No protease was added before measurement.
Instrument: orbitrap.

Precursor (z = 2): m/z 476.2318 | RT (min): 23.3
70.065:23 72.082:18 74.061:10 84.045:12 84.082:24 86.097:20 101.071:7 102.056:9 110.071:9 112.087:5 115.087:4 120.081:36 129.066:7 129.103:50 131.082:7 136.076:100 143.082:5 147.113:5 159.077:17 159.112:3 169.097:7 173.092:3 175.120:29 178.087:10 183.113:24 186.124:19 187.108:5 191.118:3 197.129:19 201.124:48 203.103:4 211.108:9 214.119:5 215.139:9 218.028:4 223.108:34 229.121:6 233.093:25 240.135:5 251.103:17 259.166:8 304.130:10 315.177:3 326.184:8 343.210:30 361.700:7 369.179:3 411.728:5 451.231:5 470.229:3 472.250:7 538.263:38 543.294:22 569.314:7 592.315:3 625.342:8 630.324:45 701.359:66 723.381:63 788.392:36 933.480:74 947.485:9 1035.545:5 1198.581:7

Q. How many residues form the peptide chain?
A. Peptide length = 9 residues.

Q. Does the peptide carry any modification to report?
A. No reportable modification.

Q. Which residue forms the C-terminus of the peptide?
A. Arginine [R].

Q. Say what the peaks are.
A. y1 175.120, y3 343.210, y4 472.250, y5 543.294, y6 630.324, y7 701.359, y8 788.392, b2 251.103, y3-NH3 326.184, b2-H2O 233.093, b3-H2O 304.130, a2 223.108, internal AEPA 369.179, immonium P 70.065, immonium E-H2O 84.045, immonium E 102.056, immonium R-NH3 112.087, immonium Y 136.076

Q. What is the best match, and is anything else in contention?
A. YSASAEPAR
ID confidence: 99%
Other contenders: none

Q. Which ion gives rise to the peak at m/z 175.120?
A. The m/z 175.120 peak is y1, meaning the last residue (R), charge 1+.

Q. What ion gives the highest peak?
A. The ion immonium Y gives the peak at m/z 136.076; it corresponds to the immonium ion of tyrosine.

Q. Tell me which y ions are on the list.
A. y1, y3, y4, y5, y6, y7 and y8.

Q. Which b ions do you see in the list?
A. b2.